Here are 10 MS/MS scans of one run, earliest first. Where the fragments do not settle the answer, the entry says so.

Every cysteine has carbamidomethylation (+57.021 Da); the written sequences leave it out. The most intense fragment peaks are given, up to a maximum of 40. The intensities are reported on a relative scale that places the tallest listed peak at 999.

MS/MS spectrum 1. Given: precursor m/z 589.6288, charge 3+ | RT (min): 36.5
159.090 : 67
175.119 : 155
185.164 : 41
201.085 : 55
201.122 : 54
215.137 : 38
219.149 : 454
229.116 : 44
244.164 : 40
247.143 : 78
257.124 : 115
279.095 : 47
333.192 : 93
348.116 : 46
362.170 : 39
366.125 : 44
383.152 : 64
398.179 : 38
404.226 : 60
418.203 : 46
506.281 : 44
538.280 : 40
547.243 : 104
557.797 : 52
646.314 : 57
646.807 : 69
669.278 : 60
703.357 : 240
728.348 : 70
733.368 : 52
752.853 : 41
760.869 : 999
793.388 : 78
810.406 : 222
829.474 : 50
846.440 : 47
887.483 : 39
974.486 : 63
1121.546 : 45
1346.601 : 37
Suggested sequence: FVDLLRDDFVEQDR, probability 99%
What each peak is: y1 (175.119), internal DL-CO (201.122), a2 (219.149), internal DL (229.116), b2 (247.143), b3 (362.170), y3 (418.203), y4 (547.243), y5 (646.314), y10++ (646.807), y11++ (703.357), y12++ (760.869), y6 (793.388), y13++ (810.406), b8 (974.486), b9 (1121.546)

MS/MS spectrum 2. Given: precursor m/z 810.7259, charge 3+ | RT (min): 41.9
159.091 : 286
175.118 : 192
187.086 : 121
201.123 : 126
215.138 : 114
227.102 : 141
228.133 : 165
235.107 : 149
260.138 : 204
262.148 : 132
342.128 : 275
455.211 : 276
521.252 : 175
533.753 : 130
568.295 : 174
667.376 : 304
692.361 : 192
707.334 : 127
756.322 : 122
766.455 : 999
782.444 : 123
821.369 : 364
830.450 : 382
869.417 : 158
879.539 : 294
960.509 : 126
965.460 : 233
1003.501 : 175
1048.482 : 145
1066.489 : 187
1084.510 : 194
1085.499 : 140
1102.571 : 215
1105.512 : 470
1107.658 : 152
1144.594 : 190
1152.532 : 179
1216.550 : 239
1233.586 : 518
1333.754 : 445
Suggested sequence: FLGHN[+0.9840]GEINTIQGNLNWMQSR, probability 90%
What each peak is: Imm-W (159.091), y1 (175.118), internal TI (215.138), internal IN (228.133), y2 (262.148), y4 (521.252), b10-H2O++ (533.753), y5 (707.334), b7 (756.322), y6 (821.369), b8 (869.417), b9-H2O (965.460), y8 (1048.482), b10-H2O (1066.489), b10 (1084.510), y19++ (1085.499), y9 (1105.512), y10-NH3 (1216.550), y10 (1233.586)

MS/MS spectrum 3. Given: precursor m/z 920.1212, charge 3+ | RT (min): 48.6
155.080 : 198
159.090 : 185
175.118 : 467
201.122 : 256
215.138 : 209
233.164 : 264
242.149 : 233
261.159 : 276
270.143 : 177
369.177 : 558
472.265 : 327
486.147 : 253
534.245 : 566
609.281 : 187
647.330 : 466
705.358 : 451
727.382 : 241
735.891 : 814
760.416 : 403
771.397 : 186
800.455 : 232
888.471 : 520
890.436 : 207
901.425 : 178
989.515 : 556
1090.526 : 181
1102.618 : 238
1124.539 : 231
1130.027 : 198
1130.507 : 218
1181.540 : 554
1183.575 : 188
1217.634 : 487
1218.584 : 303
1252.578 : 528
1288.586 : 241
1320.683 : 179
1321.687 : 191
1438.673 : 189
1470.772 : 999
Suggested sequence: VSTGDVNVEMNAAPGVDLTQLLNNMR, probability 90%
What each peak is: internal PG (155.080), y1 (175.118), internal LT (215.138), internal QL (242.149), b3-H2O (270.143), internal PGVD (369.177), y4 (534.245), y5 (647.330), y13-NH3++ (727.382), y13++ (735.891), y6 (760.416), y14++ (771.397), y7 (888.471), b9 (901.425), y8 (989.515), y9 (1102.618), y10 (1217.634), b13 (1288.586), y13 (1470.772)

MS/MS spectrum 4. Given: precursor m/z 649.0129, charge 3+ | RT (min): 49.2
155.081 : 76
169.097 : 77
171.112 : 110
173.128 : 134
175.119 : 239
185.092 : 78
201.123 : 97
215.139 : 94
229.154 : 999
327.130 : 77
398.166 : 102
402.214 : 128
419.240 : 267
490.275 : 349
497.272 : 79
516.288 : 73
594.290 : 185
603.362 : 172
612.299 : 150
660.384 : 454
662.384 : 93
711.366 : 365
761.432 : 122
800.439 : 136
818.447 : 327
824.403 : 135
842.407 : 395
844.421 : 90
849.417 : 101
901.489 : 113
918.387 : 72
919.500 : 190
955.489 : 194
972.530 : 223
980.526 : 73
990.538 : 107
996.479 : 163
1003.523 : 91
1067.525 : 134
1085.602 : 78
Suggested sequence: no reliable match

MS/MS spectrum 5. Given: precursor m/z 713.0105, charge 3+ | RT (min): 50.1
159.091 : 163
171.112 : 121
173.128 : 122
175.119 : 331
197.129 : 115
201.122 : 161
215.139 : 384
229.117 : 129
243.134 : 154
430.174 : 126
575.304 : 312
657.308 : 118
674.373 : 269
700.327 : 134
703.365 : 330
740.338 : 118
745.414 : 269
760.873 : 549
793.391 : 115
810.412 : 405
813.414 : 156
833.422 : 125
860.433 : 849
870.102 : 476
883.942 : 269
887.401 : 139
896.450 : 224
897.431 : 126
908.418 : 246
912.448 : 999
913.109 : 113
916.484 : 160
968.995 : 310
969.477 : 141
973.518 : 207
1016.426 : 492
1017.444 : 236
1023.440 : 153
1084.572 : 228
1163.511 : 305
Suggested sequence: H[+15.9949]QYVNTEEFIDAVADELK, probability 35%
What each peak is: y5 (575.304), y6 (674.373), y7 (745.414), y8 (860.433), y9 (973.518), b8 (1017.444)

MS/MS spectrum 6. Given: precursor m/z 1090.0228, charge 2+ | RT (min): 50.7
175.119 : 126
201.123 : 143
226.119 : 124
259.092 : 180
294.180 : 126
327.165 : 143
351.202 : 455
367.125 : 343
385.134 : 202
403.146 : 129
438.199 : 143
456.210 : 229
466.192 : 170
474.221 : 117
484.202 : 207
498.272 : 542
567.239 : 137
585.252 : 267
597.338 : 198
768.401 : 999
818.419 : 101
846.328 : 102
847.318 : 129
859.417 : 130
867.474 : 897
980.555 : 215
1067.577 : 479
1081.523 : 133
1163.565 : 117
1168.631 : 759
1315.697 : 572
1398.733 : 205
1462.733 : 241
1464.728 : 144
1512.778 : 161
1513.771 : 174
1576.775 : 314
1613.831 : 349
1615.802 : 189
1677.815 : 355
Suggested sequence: EEGSVTNM[+15.9949]FTSIVGNVFGFK, probability 99%
What each peak is: internal VT (201.123), b2 (259.092), y2 (294.180), y3 (351.202), b4-H2O (385.134), b4 (403.146), b5-H2O (484.202), y4 (498.272), b6-H2O (585.252), y5 (597.338), y7 (768.401), b8-H2O (846.328), b8-NH3 (847.318), y8 (867.474), y9 (980.555), y10 (1067.577), y11 (1168.631), y12 (1315.697), y13-CH4SO (1398.733), y13 (1462.733), y14-CH4SO (1512.778), y14-CH4SO M+1 (1513.771), y14 (1576.775), y15-CH4SO (1613.831), y15 (1677.815)

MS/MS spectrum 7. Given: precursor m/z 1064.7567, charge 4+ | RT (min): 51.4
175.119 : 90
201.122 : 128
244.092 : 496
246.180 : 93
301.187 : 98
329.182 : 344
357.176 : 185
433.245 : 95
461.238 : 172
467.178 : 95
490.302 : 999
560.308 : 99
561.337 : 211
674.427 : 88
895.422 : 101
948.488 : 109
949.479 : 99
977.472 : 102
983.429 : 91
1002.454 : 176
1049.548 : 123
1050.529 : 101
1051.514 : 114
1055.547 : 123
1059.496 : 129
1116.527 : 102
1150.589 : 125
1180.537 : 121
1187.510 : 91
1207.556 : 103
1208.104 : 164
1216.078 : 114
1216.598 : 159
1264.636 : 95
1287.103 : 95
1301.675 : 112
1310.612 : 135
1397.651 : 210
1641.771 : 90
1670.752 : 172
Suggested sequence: GADIPTYVVGVNEQDYSHEVADIISNASCTTNCLAPFVK selected as M+1, probability 75% or GADIPTYVVGVNEQDYSHEVADIISN[+0.9840]ASCTTNCLAPFVK, probability 10%
Either deamidation, or the instrument picked a heavier isotope.
What each peak is for the first candidate: internal IS (201.122), b3 (244.092), y2 (246.180), a4 (329.182), b4 (357.176), internal PTYV (461.238), y4 (490.302), internal PTYVV (560.308), y5 (561.337), y6 (674.427), y8 (948.488), y9 (1049.548), y10 (1150.589), b22++ (1180.537), y11 (1310.612), y12 (1397.651), y29++ (1641.771)

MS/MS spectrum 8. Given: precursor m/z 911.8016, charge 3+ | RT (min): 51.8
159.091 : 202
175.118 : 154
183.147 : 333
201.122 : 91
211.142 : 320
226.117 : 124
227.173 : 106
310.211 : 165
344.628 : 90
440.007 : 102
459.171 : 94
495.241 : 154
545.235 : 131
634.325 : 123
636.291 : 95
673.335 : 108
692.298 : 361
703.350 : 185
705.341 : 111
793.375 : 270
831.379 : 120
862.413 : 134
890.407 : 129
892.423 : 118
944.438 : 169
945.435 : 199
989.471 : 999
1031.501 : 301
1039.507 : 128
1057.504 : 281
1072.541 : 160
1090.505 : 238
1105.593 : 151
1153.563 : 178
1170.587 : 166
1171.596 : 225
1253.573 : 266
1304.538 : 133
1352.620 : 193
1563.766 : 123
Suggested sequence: LLMDNVEELLPIVYTPTVGEACQK selected as M+1, probability 90%
What each peak is: internal LP-CO (183.147), internal TV (201.122), internal LP (211.142), b2 (227.173), internal PIV (310.211), y9++ (495.241), y6 (692.298), y8 (892.423), b8 (944.438), b8 M+1 (945.435), y9 (989.471), b9-H2O (1039.507), b9 (1057.504), y10 (1090.505), b10-NH3 (1153.563), b10 (1170.587), b10 M+1 (1171.596), y11 (1253.573), y12 (1352.620)

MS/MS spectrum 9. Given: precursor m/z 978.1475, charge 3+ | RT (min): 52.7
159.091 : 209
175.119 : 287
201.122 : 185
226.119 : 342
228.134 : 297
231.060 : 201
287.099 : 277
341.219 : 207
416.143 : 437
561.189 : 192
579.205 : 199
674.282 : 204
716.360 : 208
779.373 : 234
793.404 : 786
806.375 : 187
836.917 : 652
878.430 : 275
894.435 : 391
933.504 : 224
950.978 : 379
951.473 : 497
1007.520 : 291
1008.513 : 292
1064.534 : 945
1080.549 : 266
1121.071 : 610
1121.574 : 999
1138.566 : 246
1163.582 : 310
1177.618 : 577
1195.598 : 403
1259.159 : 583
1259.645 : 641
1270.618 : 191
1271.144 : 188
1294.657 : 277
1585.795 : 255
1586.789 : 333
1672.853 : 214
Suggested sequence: N[+0.9840]GNEYLINLIDSPGHVDFSSEVTAALR, probability 90% or NGN[+0.9840]EYLINLIDSPGHVDFSSEVTAALR, probability 5%
The doubt is over which residue is modified.
What each peak is for the first candidate: y1 (175.119), internal VT (201.122), internal IN (228.134), b3 (287.099), internal LIN (341.219), b4 (416.143), b5-H2O (561.189), b5 (579.205), b6-H2O (674.282), y13++ (716.360), y15++ (793.404), y16++ (836.917), y17++ (894.435), y9 (933.504), y18++ (950.978), y18++ M+1 (951.473), y19++ (1007.520), y20++ (1064.534), y21++ (1121.071), y21++ M+1 (1121.574), y22++ (1177.618), y11 (1195.598), y23++ (1259.159), y12 (1294.657), y15 (1585.795), y15 M+1 (1586.789), y16 (1672.853)

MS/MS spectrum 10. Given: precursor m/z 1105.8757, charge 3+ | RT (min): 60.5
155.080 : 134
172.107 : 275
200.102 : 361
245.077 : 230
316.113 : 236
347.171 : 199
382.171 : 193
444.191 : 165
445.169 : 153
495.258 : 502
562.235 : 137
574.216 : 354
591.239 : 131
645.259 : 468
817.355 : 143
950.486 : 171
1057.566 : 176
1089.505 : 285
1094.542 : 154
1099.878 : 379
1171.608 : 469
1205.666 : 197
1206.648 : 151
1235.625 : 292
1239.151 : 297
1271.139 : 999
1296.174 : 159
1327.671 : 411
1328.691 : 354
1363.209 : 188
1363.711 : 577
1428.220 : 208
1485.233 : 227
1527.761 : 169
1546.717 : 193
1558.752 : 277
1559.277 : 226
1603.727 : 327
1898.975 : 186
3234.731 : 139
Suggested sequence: not identified

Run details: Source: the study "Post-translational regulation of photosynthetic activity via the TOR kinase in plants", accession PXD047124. Source organism: Nicotiana benthamiana. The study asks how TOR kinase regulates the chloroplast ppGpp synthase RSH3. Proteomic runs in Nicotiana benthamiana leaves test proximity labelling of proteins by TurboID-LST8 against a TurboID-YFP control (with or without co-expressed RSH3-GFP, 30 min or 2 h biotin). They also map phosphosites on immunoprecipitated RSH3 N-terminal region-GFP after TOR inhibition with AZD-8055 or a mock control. Agroinfiltrated leaves; biotin-labelled proteins enriched on streptavidin beads, or GFP-fusions immunoprecipitated with anti-GFP nanobody beads; on-bead or S-trap trypsin digestion; C18 nanoLC, Q Exactive Plus positive mode, top-10 DDA. The sample: material: leaf; treatment: biotin labelling; time: 2 h; extract: streptavidin enrichment of biotinylated proteins. Digestion was done with trypsin. Fragmented by HCD.